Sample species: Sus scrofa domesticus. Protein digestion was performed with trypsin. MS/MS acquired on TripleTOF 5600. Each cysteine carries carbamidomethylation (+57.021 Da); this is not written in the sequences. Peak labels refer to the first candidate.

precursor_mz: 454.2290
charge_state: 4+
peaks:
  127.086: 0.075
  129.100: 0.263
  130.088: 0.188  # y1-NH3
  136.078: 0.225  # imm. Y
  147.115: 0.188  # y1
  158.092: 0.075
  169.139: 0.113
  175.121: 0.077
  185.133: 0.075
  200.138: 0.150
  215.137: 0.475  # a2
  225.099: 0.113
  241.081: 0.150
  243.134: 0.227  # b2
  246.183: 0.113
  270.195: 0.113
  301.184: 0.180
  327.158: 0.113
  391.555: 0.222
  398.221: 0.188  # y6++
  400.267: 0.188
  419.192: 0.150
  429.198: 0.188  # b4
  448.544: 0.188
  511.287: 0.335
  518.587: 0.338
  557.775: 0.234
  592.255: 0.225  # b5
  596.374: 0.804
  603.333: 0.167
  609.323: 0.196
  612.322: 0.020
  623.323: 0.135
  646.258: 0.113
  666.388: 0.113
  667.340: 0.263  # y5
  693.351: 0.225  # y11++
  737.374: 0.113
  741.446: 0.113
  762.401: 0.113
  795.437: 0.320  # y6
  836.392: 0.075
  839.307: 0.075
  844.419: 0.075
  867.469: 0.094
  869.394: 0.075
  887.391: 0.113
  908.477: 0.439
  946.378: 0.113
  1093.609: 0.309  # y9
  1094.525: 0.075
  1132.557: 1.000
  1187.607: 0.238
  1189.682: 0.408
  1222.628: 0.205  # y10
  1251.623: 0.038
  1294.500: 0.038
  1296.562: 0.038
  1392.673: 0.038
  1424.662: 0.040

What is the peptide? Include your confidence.
1) LEEGYENAIKDYNKK 0.99

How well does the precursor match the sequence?
Error -1.4 ppm vs. calculated m/z 454.2296.

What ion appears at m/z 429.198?
The peak at m/z 429.198 belongs to b4, i.e. the first 4 residues (LEEG), charge 1+.